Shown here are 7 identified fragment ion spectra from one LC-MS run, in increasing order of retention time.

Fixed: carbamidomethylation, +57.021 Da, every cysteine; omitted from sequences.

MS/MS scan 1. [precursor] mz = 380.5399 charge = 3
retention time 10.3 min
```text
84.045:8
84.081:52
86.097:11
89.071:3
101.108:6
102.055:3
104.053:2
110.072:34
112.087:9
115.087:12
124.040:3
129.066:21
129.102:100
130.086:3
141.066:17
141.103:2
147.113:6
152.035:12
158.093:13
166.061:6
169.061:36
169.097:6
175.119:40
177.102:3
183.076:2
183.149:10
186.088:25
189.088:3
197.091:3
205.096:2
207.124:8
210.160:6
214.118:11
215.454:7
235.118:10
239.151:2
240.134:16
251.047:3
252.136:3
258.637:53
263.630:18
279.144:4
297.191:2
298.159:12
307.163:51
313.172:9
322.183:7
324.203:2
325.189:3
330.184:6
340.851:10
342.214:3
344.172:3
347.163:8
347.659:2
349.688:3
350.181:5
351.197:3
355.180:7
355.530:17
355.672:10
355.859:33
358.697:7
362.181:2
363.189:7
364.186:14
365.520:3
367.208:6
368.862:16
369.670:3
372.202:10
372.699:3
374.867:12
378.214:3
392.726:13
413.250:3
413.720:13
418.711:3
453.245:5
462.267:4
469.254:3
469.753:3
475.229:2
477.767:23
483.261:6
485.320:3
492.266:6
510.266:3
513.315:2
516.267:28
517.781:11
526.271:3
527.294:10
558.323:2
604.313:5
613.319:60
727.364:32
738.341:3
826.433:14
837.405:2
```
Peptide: GQKVNPHGFR
Probability correct: 0.99
Monoisotopic mass: 1138.5996 Da | Explained intensity: 53% | Cleavages seen: 6 of 9 | Organism: Frankia alni | Neutral mass: 1138.598 Da
Fragment matches: 175.12 -> y1 | 516.27 -> y4 | 258.64 -> y4^2 | 613.32 -> y5 | 307.16 -> y5^2 | 727.36 -> y6 | 364.19 -> y6^2 | 826.43 -> y7 | 413.72 -> y7^2 | 477.77 -> y8^2 | 186.09 -> b2 | 413.25 -> b4 | 527.29 -> b5 | 362.18 -> y3-17 | 355.67 -> y6-17^2 | 469.25 -> y8-17^2 | 169.06 -> b2-17 | 510.27 -> b5-17 | 372.20 -> b7-18^2 | 158.09 -> a2 | 374.87 -> p-17^3 | 177.10 -> internal GF-28 | 205.10 -> internal GF | 207.12 -> internal PH-28 | 214.12 -> internal VN | 235.12 -> internal PH | 342.21 -> internal KVN | 84.05 -> immonium Q-17 | 84.08 -> immonium K-17 | 101.11 -> immonium K | 110.07 -> immonium H | 112.09 -> immonium R-17 | 469.75 -> y8-17^2 iso1

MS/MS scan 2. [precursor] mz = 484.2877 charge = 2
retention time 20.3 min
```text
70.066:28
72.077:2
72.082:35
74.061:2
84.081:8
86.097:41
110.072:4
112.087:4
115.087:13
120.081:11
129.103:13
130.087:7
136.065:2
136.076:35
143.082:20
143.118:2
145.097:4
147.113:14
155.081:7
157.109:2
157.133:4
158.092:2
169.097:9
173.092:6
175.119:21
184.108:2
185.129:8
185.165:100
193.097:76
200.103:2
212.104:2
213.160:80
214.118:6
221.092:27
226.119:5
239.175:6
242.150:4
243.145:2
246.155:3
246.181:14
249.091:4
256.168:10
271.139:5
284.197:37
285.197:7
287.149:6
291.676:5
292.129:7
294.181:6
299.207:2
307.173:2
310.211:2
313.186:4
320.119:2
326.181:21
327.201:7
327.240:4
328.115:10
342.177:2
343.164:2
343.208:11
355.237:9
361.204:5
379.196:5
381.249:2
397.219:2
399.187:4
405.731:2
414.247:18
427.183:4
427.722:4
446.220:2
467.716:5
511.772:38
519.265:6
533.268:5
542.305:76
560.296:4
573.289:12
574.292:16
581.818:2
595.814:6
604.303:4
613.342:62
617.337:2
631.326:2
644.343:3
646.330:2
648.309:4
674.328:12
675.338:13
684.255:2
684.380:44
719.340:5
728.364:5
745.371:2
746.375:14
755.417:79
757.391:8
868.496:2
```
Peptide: VLAAAGAAPAR
Probability correct: 0.99
Monoisotopic mass: 966.5611 Da | Explained intensity: 60% | Cleavages seen: 10 of 10 | Organism: Frankia alni | Neutral mass: 966.561 Da
Fragment matches: 175.12 -> y1 | 246.16 -> y2 | 343.21 -> y3 | 414.25 -> y4 | 243.15 -> y5^2 | 542.31 -> y6 | 613.34 -> y7 | 307.17 -> y7^2 | 684.38 -> y8 | 755.42 -> y9 | 868.50 -> y10 | 213.16 -> b2 | 284.20 -> b3 | 355.24 -> b4 | 157.11 -> y1-18 | 158.09 -> y1-17 | 326.18 -> y3-17 | 397.22 -> y4-17 | 185.17 -> a2 | 327.24 -> a4 | 115.09 -> internal AA-28 | 143.08 -> internal AA | 157.13 -> internal LA-28 | 169.10 -> internal AP | 185.13 -> internal LA | 200.10 -> internal AAG | 214.12 -> internal AAA | 256.17 -> internal LAA | 271.14 -> internal AAAG | 327.20 -> internal LAAA | 70.07 -> immonium P | 72.08 -> immonium V | 86.10 -> immonium L/I | 112.09 -> immonium R-17

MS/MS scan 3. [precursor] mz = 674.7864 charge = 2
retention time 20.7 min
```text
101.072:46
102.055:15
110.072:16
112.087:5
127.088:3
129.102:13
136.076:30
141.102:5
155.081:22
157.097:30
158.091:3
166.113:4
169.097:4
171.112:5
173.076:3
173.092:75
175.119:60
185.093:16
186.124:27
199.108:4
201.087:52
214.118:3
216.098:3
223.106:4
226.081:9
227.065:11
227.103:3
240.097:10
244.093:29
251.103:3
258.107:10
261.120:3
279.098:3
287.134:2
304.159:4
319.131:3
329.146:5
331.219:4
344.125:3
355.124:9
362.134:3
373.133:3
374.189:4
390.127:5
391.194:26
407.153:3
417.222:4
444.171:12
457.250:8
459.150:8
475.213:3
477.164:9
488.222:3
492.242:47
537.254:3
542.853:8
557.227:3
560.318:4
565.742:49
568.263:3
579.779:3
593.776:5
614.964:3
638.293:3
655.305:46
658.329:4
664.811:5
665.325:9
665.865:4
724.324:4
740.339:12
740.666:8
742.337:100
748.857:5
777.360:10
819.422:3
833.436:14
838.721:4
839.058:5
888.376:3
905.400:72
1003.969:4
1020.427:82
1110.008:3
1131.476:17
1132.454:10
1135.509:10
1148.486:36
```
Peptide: AEQDYSYTSER
Probability correct: 0.99
Monoisotopic mass: 1347.5579 Da | Explained intensity: 68% | Cleavages seen: 9 of 10 | Organism: Frankia alni | Neutral mass: 1347.558 Da
Fragment matches: 175.12 -> y1 | 304.16 -> y2 | 391.19 -> y3 | 492.24 -> y4 | 655.31 -> y5 | 742.34 -> y6 | 905.40 -> y7 | 1020.43 -> y8 | 1148.49 -> y9 | 201.09 -> b2 | 329.15 -> b3 | 444.17 -> b4 | 158.09 -> y1-17 | 287.13 -> y2-17 | 475.21 -> y4-17 | 724.32 -> y6-18 | 888.38 -> y7-17 | 565.74 -> y9-18^2 | 173.09 -> a2 | 216.10 -> internal QD-28 | 223.11 -> internal YS-28 | 240.10 -> internal EQ-18 | 244.09 -> internal QD | 251.10 -> internal YS | 258.11 -> internal EQ | 279.10 -> internal DY | 355.12 -> internal EQD-18 | 373.13 -> internal EQD | 407.15 -> internal QDY | 101.07 -> immonium Q | 102.06 -> immonium E | 112.09 -> immonium R-17 | 136.08 -> immonium Y

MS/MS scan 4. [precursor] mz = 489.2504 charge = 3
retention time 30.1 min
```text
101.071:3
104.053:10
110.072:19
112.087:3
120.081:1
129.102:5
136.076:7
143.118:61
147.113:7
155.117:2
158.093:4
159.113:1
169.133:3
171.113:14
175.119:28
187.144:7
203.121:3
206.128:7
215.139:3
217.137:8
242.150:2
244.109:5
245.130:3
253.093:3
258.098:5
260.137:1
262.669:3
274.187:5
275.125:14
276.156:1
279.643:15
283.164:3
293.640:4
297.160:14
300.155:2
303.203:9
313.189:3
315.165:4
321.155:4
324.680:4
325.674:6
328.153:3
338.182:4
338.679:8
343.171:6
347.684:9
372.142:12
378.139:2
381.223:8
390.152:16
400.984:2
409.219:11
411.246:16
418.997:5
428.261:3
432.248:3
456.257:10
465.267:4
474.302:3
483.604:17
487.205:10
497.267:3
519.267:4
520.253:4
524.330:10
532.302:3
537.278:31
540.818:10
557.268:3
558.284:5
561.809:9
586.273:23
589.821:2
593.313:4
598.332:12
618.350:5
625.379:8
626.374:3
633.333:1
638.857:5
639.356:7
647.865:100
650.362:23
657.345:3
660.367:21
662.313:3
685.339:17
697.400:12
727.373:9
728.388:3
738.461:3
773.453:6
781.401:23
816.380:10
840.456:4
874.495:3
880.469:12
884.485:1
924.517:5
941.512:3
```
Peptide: HHDPVVMIQAYR
Probability correct: 0.99
Monoisotopic mass: 1464.7296 Da | Explained intensity: 36% | Cleavages seen: 10 of 11 | Organism: Frankia alni | Neutral mass: 1464.729 Da
Fragment matches: 175.12 -> y1 | 338.18 -> y2 | 409.22 -> y3 | 537.28 -> y4 | 650.36 -> y5 | 781.40 -> y6 | 880.47 -> y7 | 275.13 -> b2 | 390.15 -> b3 | 487.21 -> b4 | 244.11 -> b4^2 | 586.27 -> b5 | 293.64 -> b5^2 | 685.34 -> b6 | 343.17 -> b6^2 | 816.38 -> b7 | 158.09 -> y1-17 | 321.16 -> y2-17 | 519.27 -> y4-18 | 520.25 -> y4-17 | 633.33 -> y5-17 | 372.14 -> b3-18 | 657.35 -> a6 | 313.19 -> internal IQA | 101.07 -> immonium Q | 104.05 -> immonium M | 110.07 -> immonium H | 112.09 -> immonium R-17 | 136.08 -> immonium Y
Further peaks fit a co-eluting peptide: AVVDRGELTLHVR (3+, m/z 488.95): 171.11 -> b2 | 274.19 -> y2 | 411.25 -> y3 | 524.33 -> y4 | 598.33 -> b6 | 625.38 -> y5 | 727.37 -> b7 | 738.46 -> y6 | 840.46 -> b8

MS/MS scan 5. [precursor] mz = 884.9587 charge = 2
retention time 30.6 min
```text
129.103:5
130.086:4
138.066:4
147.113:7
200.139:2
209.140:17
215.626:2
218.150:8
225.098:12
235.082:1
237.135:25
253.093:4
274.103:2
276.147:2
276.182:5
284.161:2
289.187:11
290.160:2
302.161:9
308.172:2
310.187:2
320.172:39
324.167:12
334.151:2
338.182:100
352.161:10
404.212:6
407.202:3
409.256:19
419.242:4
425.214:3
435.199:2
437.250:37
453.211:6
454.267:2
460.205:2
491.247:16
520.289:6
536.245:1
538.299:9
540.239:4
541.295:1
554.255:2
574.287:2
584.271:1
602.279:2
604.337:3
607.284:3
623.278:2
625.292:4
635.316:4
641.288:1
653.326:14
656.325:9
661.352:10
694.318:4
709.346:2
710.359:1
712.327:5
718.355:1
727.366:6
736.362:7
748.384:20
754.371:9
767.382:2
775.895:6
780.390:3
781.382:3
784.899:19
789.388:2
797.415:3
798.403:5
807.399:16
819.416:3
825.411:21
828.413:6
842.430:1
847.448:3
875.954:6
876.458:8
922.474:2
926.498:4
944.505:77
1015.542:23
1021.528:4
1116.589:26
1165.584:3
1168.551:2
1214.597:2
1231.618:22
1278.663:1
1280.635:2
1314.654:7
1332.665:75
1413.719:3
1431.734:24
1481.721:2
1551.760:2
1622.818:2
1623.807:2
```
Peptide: ISHVTDTAPVSGLSDAAK
Probability correct: 0.99
Monoisotopic mass: 1767.9003 Da | Explained intensity: 86% | Cleavages seen: 17 of 17 | Organism: Frankia alni | Neutral mass: 1767.903 Da
Fragment matches: 147.11 -> y1 | 218.15 -> y2 | 289.19 -> y3 | 404.21 -> y4 | 491.25 -> y5 | 661.35 -> y7 | 748.38 -> y8 | 847.45 -> y9 | 944.51 -> y10 | 1015.54 -> y11 | 1116.59 -> y12 | 1231.62 -> y13 | 1332.67 -> y14 | 1431.73 -> y15 | 784.90 -> y16^2 | 828.41 -> y17^2 | 338.18 -> b3 | 437.25 -> b4 | 538.30 -> b5 | 653.33 -> b6 | 754.37 -> b7 | 825.41 -> b8 | 1021.53 -> b10 | 1165.58 -> b12 | 1278.66 -> b13 | 1551.76 -> b16 | 129.10 -> y1-18 | 130.09 -> y1-17 | 200.14 -> y2-18 | 926.50 -> y10-18 | 1214.60 -> y13-17 | 1314.65 -> y14-18 | 1413.72 -> y15-18 | 775.90 -> y16-18^2 | 819.42 -> y17-18^2 | 320.17 -> b3-18 | 419.24 -> b4-18 | 520.29 -> b5-18 | 635.32 -> b6-18 | 736.36 -> b7-18 | 807.40 -> b8-18 | 574.29 -> b12-18^2 | 767.38 -> b16-18^2 | 310.19 -> a3 | 409.26 -> a4 | 797.42 -> a8 | 875.95 -> p-18^2 | 209.14 -> internal HV-28 | 225.10 -> internal SH | 237.14 -> internal HV | 274.10 -> internal SDA | 284.16 -> internal PVS | 324.17 -> internal SHV | 425.21 -> internal SHVT | 453.21 -> internal HVTD | 454.27 -> internal PVSGL | 541.30 -> internal PVSGLS | 876.46 -> p-18^2 iso1

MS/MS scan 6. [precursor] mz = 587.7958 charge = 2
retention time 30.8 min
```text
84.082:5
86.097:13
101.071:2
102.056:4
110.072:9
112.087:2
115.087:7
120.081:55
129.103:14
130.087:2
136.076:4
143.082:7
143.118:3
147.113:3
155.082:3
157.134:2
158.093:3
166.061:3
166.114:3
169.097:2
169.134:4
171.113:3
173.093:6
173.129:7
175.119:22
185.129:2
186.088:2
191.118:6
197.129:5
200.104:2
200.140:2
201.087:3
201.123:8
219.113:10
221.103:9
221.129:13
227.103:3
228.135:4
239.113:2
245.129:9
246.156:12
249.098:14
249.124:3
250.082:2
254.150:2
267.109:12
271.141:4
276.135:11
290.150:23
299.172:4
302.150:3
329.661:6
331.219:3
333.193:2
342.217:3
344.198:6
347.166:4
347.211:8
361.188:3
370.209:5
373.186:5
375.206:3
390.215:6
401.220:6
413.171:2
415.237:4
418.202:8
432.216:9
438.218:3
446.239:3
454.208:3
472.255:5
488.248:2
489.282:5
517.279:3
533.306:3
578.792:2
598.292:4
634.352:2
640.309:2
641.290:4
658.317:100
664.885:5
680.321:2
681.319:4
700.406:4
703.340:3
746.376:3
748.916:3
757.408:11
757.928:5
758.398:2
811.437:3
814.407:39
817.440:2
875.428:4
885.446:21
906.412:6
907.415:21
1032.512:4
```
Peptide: AAFAGVPEGEAR
Probability correct: 0.99
Monoisotopic mass: 1173.5778 Da | Explained intensity: 53% | Cleavages seen: 6 of 11 | Organism: Frankia alni | Neutral mass: 1173.577 Da
Fragment matches: 175.12 -> y1 | 246.16 -> y2 | 658.32 -> y6 | 329.66 -> y6^2 | 814.41 -> y8 | 885.45 -> y9 | 1032.51 -> y10 | 143.08 -> b2 | 290.15 -> b3 | 361.19 -> b4 | 517.28 -> b6 | 158.09 -> y1-17 | 640.31 -> y6-18 | 641.29 -> y6-17 | 115.09 -> a2 | 333.19 -> a4 | 489.28 -> a6 | 578.79 -> p-18^2 | 169.13 -> internal VP-28 | 173.09 -> internal EA-28 | 191.12 -> internal AF-28 | 197.13 -> internal VP | 201.09 -> internal EA | 219.11 -> internal AF | 227.10 -> internal PE | 228.14 -> internal AGV | 254.15 -> internal GVP | 276.14 -> internal FAG | 375.21 -> internal FAGV | 102.06 -> immonium E | 112.09 -> immonium R-17 | 120.08 -> immonium F

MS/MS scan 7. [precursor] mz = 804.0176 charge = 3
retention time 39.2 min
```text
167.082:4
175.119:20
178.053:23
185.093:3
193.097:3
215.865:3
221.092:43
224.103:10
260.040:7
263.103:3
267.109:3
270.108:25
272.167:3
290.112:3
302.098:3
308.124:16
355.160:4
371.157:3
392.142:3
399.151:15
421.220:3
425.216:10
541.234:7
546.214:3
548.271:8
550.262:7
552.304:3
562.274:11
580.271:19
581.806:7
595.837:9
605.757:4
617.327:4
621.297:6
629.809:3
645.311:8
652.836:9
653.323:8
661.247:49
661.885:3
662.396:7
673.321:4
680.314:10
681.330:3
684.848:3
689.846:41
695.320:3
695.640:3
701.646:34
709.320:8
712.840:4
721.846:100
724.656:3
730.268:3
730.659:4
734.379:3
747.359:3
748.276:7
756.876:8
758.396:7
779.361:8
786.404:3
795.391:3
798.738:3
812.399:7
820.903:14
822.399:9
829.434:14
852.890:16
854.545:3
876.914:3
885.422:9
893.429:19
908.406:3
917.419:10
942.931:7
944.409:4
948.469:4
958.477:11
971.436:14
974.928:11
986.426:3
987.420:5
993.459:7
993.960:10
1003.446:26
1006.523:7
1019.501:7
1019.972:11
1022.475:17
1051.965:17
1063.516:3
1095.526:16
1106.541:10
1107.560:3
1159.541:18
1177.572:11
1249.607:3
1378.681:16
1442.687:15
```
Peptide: YGSPGDEFDPSVHEALM[+15.9949]HSYR
Probability correct: 0.99
Monoisotopic mass: 2409.0332 Da | Explained intensity: 71% | Cleavages seen: 18 of 20 | Organism: Frankia alni | Neutral mass: 2409.031 Da
Fragment matches: 175.12 -> y1 | 425.22 -> y3 | 562.27 -> y4 | 709.32 -> y5 | 355.16 -> y5^2 | 822.40 -> y6 | 893.43 -> y7 | 1022.48 -> y8 | 1159.54 -> y9 | 580.27 -> y9^2 | 629.81 -> y10^2 | 673.32 -> y11^2 | 1442.69 -> y12 | 721.85 -> y12^2 | 779.36 -> y13^2 | 852.89 -> y14^2 | 917.42 -> y15^2 | 974.93 -> y16^2 | 1003.45 -> y17^2 | 1051.97 -> y18^2 | 701.65 -> y18^3 | 730.66 -> y19^3 | 221.09 -> b2 | 308.12 -> b3 | 645.31 -> y5-64 | 758.40 -> y6-64 | 829.43 -> y7-64 | 958.48 -> y8-64 | 548.27 -> y9-64^2 | 621.30 -> y10-17^2 | 1378.68 -> y12-64 | 689.85 -> y12-64^2 | 712.84 -> y12-18^2 | 747.36 -> y13-64^2 | 885.42 -> y15-64^2 | 908.41 -> y15-18^2 | 942.93 -> y16-64^2 | 971.44 -> y17-64^2 | 1019.97 -> y18-64^2 | 290.11 -> b3-18 | 193.10 -> a2 | 167.08 -> internal SP-18 | 185.09 -> internal SP | 263.10 -> internal FD | 267.11 -> internal HE | 270.11 -> internal PGD | 302.10 -> internal GDE | 399.15 -> internal PGDE | 421.22 -> internal PSVH | 550.26 -> internal PSVHE | 661.25 -> internal PGDEFD

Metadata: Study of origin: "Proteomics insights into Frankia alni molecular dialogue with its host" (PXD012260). Source species: Frankia alni ACN14a. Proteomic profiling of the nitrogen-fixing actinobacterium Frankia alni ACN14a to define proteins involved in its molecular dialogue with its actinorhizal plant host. The sample: strain: ACN14a. Peptides were generated by digestion with trypsin. Analysis was carried out on Q Exactive.